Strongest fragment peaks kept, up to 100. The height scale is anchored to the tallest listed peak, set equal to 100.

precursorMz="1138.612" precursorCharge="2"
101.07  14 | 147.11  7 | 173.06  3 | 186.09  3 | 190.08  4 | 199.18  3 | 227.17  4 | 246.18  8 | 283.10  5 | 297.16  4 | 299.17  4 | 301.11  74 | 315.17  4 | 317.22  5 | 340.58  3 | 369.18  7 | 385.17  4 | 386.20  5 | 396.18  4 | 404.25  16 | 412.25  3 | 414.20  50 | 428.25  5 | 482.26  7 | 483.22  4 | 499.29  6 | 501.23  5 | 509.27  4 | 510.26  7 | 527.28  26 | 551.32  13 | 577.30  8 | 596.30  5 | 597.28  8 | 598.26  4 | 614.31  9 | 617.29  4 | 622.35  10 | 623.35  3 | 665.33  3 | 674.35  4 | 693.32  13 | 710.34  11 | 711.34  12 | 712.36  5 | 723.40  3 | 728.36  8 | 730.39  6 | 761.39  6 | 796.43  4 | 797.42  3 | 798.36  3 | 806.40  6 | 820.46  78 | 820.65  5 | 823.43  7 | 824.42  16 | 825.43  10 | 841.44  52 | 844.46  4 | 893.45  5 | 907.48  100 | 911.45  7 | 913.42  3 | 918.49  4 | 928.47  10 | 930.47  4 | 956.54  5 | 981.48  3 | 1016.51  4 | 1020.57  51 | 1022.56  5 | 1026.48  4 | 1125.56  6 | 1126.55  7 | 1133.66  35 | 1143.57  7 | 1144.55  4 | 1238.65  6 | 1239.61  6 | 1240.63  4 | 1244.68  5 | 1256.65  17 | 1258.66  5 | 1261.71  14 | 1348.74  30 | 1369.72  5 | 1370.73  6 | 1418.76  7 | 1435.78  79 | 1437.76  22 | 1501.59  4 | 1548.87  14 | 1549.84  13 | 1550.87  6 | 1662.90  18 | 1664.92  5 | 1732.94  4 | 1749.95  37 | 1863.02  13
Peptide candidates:
1) DGQILSNISSQLLSPTAFSAVK (high, 99%)
Chemical formula: C100H166N26O34
Share of listed intensity explained: 78%
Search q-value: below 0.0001
Fragment matches:
| m/z | ion |
|---|---|
| 147.11 | y1 |
| 246.18 | y2 |
| 317.22 | y3 |
| 404.25 | y4 |
| 551.32 | y5 |
| 622.35 | y6 |
| 723.40 | y7 |
| 820.46 | y8 |
| 907.48 | y9 |
| 1020.57 | y10 |
| 1133.66 | y11 |
| 1261.71 | y12 |
| 1348.74 | y13 |
| 1435.78 | y14 |
| 1548.87 | y15 |
| 1662.90 | y16 |
| 1749.95 | y17 |
| 1863.02 | y18 |
| 173.06 | b2 |
| 301.11 | b3 |
| 414.20 | b4 |
| 527.28 | b5 |
| 614.31 | b6 |
| 728.36 | b7 |
| 841.44 | b8 |
| 928.47 | b9 |
| 1256.65 | b12 |
| 1369.72 | b13 |
| 1244.68 | y12-NH3 |
| 1418.76 | y14-NH3 |
| 283.10 | b3-H2O |
| 396.18 | b4-H2O |
| 509.27 | b5-H2O |
| 510.26 | b5-NH3 |
| 596.30 | b6-H2O |
| 710.34 | b7-H2O |
| 711.34 | b7-NH3 |
| 823.43 | b8-H2O |
| 824.42 | b8-NH3 |
| 911.45 | b9-NH3 |
| 1125.56 | b11-H2O |
| 1239.61 | b12-NH3 |
| 386.20 | a4 |
| 499.29 | a5 |
| 186.09 | int GQ |
| 199.18 | int IL-CO |
| 227.17 | int IL |
| 297.16 | int LSN-H2O |
| 299.17 | int GQI |
| 315.17 | int LSN |
| 412.25 | int GQIL |
| 101.07 | imm Q |
| 1370.73 | b13+i |

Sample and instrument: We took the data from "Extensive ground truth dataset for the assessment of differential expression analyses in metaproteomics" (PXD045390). Proteins were subjected to digestion with trypsin. The mass spectrometer used was Orbitrap Exploris 480, with HCD as the fragmentation method.